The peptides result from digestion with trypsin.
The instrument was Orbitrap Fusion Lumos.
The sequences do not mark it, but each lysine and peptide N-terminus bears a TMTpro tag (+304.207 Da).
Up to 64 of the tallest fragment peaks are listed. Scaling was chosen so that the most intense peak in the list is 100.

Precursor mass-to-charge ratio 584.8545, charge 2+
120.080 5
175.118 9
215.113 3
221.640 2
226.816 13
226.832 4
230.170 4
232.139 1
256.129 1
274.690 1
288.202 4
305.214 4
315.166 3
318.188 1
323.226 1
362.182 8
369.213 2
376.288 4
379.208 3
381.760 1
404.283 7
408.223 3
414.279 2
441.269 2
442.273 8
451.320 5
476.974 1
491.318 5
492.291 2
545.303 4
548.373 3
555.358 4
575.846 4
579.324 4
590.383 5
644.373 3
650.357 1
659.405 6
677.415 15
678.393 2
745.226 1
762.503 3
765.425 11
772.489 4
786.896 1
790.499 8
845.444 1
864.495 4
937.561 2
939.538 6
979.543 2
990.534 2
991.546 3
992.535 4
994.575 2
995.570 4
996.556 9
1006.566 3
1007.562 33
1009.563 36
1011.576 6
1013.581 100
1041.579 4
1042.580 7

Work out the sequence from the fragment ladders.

The neutral mass of the precursor (m/z 584.8545, 2+) is 1167.694 Da.

y ions: C-terminus first, starting mass water plus a proton (19.018):
y1 175.118: +156.100 = R
y2 232.139: +57.021 = G
y3 379.208: +147.069 = F
y4 492.291: +113.083 = L/I
y5 579.324: +87.033 = S
y6 678.393: +99.069 = V
y7 765.425: +87.032 = S
Spacing between the final y ion and MH+: 403.28 = V with the terminal +304.21

The b series goes from the N-terminus, and its starting value is a proton (1.007):
b1 404.283: +403.276 = V with the terminal +304.21
b2 491.318: +87.035 = S
b3 590.383: +99.065 = V
b4 677.415: +87.032 = S
b5 790.499: +113.084 = L/I
b6 937.561: +147.062 = F
From the last b ion to the whole peptide (MH+ - H2O): 213.13 = a gap that fits G + R, or N + V (order open)

VSVSIFGR, calculated mass 1167.694 Da, is the peptide that was matched. The steps do not tell L from I, so the letters chosen there are not shown by the ladders.

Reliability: firm
Fragment ions: Imm-F at 120.080 | y1+ at 175.118 | y2-NH3+ at 215.113 | y2+ at 232.139 | cleaved tag at 305.214 | y3-NH3+ at 362.182 | a1+ at 376.288 | y3+ at 379.208 | b1+ at 404.283 | b2+ at 491.318 | y4+ at 492.291 | precursor-H2O++ at 575.846 | y5+ at 579.324 | b3+ at 590.383 | b4-H2O+ at 659.405 | b4+ at 677.415 | y6+ at 678.393 | a5+ at 762.503 | y7+ at 765.425 | b5-H2O+ at 772.489 | b5+ at 790.499 | b6+ at 937.561